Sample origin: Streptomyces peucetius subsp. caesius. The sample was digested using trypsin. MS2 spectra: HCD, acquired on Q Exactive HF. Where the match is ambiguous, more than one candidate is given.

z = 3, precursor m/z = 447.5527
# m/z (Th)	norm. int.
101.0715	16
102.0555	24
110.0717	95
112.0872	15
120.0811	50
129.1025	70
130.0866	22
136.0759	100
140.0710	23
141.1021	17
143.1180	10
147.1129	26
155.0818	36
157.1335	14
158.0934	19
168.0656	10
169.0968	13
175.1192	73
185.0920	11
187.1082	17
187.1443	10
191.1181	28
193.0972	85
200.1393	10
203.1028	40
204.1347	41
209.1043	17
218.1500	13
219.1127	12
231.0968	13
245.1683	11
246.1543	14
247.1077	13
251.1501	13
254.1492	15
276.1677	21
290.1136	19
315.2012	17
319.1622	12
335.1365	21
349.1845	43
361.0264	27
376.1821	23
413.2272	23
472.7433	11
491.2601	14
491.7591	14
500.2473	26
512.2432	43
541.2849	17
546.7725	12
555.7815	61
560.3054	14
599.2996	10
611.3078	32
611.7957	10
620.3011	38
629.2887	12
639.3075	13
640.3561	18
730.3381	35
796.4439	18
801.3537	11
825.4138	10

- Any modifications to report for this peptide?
  The answer is no.

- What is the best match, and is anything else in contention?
  TEERVDVYSSR (confident, 99%)

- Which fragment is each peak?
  {"175.1192": "y1+", "349.1845": "y3+", "512.2432": "y4+", "611.3078": "y5+", "825.4138": "y7+", "491.2601": "y8++", "555.7815": "y9++", "620.3011": "y10++", "231.0968": "b2+", "730.3381": "b6+", "158.0934": "y1-NH3+", "546.7725": "y9-H2O++", "611.7957": "y10-NH3++", "203.1028": "a2+", "500.2473": "int. ERVD", "102.0555": "imm E", "112.0872": "imm R-NH3", "136.0759": "imm Y", "491.7591": "y8++ isotope"}